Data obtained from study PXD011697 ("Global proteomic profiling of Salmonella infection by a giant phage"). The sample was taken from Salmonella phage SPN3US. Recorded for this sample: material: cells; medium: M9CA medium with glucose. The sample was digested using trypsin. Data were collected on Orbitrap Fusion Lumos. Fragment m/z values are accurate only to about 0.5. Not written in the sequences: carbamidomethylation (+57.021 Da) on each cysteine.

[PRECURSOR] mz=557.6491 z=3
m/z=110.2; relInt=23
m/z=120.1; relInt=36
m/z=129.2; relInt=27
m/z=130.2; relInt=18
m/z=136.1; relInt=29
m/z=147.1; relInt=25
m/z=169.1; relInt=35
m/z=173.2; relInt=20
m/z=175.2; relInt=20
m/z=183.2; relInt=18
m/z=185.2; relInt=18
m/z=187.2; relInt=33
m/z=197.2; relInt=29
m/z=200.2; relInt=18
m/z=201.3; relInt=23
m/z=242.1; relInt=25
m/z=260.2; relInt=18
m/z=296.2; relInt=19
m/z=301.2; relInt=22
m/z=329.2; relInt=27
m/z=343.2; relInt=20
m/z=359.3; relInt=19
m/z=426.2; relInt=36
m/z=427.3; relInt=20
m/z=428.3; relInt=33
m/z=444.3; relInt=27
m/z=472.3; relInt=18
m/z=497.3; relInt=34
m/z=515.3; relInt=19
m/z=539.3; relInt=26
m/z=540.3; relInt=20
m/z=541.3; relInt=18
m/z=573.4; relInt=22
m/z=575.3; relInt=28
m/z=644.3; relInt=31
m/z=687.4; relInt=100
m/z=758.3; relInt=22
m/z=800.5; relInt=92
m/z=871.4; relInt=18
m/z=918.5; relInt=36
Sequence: [+42.0106]-AQTTAENIINTLVIK, 0.80
Peak annotations: y6 at 687.4; y7 at 800.5; b4-H2O at 426.2; b5-H2O at 497.3; b6 at 644.3; y1-H2O at 129.2; b4 at 444.3; b2 at 242.1; y1 at 147.1; y5 at 573.4; b7 at 758.3; b3 at 343.2; b5 at 515.3; y3 at 359.3; y2 at 260.2; y4 at 472.3; b8 at 871.4